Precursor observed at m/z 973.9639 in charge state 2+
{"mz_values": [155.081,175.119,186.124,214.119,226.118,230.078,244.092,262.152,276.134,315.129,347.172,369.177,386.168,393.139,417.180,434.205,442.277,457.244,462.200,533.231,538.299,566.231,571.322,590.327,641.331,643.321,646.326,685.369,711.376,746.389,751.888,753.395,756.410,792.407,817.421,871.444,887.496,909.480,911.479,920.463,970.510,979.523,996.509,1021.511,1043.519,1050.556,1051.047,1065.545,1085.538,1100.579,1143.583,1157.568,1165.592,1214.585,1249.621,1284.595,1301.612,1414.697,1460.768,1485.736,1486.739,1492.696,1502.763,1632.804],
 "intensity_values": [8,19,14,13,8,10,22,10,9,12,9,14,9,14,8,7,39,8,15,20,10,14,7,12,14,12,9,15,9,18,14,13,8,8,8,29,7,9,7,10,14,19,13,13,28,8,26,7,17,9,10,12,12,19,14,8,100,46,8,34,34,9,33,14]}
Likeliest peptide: ADGAFAISEDVWNEPLGR
Est. probability: 99%
Next best: none found
Elemental formula: C86H127N23O29 | Monoisotopic mass: 1945.9170 Da | Error: -1.9 ppm | Matched intensity: 49% | Bonds covered: 13 of 17 | Observed mass: 1945.913 Da | Residues whose order the peaks leave open: A1-G3, P15-G17
Fragment ions: y1 (175.119); y4 (442.277); y5 (571.322); y6 (685.369); y7 (871.444); y8 (970.510); y9 (1085.538); y10 (1214.585); y11 (1301.612); y12 (1414.697); y13 (1485.736); y14 (1632.804); b3 (244.092); b4 (315.129); b5 (462.200); b6 (533.231); b7 (646.326); y11-NH3 (1284.595); a5 (434.205); internal-GAF (276.134); internal-GAFA (347.172); y13 isotope (1486.739)

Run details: The sample material stems from Nicotiana benthamiana. Sample conditions: material: leaf; treatment: biotin labelling; time: 30 min; extract: streptavidin enrichment of biotinylated proteins. Peptides were generated by digestion with trypsin. Run on Q Exactive, fragmented with HCD.